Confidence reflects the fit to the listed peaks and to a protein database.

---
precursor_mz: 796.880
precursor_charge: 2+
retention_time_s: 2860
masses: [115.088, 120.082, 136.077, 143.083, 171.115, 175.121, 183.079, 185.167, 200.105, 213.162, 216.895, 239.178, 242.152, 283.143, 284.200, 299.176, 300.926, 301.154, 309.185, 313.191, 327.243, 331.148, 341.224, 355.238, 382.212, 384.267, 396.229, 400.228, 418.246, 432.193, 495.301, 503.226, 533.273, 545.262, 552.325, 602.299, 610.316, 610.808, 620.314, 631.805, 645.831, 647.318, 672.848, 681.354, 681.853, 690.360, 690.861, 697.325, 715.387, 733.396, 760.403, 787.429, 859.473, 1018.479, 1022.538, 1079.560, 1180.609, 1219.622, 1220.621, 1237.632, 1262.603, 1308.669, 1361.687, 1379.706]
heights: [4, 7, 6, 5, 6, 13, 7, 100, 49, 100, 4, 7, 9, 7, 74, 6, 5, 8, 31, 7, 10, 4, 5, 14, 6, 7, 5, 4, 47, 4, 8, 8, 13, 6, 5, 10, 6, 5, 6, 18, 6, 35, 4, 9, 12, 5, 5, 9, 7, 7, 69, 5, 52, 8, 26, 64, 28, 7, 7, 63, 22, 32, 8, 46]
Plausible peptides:
- AQMPFGSIESPADDK [0.90]
Modifications: none
Elemental formula: C68H105N17O25S
Cleavages seen: 4 of 14
Source protein: Nitroreductase family protein (KII88_07520, A0AB35G0W0)
Organism: Leuconostoc gelidum
Order taken from the database: A1-Q2, P4-F5, G6-S10, P11-K15
Peak identities: 545.262 [y5], 1018.479 [y10], 1262.603 [y12], 631.805 [y12(2+)], 697.325 [y13(2+)], 200.105 [b2], 331.148 [b3], 183.079 [b2-NH3], 120.082 [imm F]
Likely also present: IVAAGTGYVLNDGSVR (2+, m/z 796.44): 175.121 [y1], 213.162 [b2], 284.200 [b3], 355.238 [b4], 418.246 [y4], 533.273 [y5], 647.318 [y6], 733.396 [b8], 760.403 [y7], 859.473 [y8], 1022.538 [y9], 1079.560 [y10], 1180.609 [y11], 1237.632 [y12], 1308.669 [y13], 1379.706 [y14]

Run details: Sample details: material: bacterial cells; medium: meat simulation medium; time: exponential growth phase. Peptides were generated by digestion with trypsin. These are HCD spectra acquired on Q Exactive HF-X.